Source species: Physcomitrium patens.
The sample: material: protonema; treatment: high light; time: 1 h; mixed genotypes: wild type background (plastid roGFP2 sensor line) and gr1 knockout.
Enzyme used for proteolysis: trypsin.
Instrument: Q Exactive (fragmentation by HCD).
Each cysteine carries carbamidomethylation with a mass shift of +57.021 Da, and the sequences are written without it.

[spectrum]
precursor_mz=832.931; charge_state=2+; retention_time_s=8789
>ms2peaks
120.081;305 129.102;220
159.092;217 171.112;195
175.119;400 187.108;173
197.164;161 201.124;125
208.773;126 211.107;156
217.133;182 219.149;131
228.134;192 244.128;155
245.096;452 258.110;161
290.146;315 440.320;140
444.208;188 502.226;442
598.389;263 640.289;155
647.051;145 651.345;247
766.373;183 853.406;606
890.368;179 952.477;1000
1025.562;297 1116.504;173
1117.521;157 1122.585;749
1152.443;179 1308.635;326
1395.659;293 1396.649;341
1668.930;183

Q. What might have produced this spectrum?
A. LGVSGEGIVSDSFIER
Confidence in the match: very high, 99%

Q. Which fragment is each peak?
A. 120.081 = Imm-F; 171.112 = b2; 175.119 = y1; 187.108 = internal VS; 244.128 = internal GVS; 651.345 = y5; 766.373 = y6; 853.406 = y7; 952.477 = y8; 1122.585 = y10; 1308.635 = y12; 1395.659 = y13